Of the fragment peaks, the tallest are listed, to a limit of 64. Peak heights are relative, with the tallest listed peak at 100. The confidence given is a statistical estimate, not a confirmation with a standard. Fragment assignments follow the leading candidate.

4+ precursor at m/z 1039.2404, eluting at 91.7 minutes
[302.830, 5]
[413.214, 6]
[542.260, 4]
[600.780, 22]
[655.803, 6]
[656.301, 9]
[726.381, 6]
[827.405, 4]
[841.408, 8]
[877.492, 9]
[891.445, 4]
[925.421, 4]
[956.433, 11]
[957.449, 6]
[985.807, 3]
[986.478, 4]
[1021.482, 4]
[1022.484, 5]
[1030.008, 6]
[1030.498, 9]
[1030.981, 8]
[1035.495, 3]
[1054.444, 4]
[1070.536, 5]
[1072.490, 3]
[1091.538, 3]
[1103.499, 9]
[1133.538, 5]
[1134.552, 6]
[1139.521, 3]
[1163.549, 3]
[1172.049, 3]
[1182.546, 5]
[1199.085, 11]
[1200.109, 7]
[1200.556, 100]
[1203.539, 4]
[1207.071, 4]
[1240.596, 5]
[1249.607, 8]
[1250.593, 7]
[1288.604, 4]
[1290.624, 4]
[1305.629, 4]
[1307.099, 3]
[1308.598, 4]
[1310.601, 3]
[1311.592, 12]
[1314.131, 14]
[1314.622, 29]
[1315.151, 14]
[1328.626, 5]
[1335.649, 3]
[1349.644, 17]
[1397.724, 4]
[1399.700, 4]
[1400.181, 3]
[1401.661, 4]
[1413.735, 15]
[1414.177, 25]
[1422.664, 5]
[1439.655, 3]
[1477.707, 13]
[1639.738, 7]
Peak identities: 413.214 is y3 +HEK; 542.260 is y4 +E; 726.381 is y6 +AL; 841.408 is y7 +D; 956.433 is y8 +D; 1103.499 is y9 +F; 1200.556 is y10 +P; 600.780 is y10(2+); 1328.626 is y11 +Q; 877.492 is b9; 1397.724 is b13; 1134.552 is b20(2+); 1199.085 is b21(2+) +E; 1249.607 is b22(2+) +T; 1314.131 is b23(2+) +E; 1349.644 is b24(2+) +A; 1477.707 is b26(2+) +QQ; 1182.546 is y10-H2O; 1310.601 is y11-H2O; 1311.592 is y11-NH3; 655.803 is y11-H2O(2+); 656.301 is y11-NH3(2+); 1439.655 is y12-NH3; 1639.738 is y14-NH3; 1240.596 is b22-H2O(2+); 1305.629 is b23-NH3(2+); 1314.622 is b23(2+) M+1
Peptide candidates:
  LTAAQALAHPFFEPFRDPEEETEAQQPFDDALEHEK (confidence 90%)
Modified residues: none; Formula: C186H269N47O62; Taxon: Mus musculus; Measured neutral mass: 4152.932 Da; Residues the ladder does not order: L1-H9, P10-E13, P14-E20, A31-L32, H34-K36

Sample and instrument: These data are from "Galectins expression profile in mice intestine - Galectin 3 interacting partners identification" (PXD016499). The sample under study is from Mus musculus. The peptides come from proteins digested with trypsin. Fragmentation used: HCD.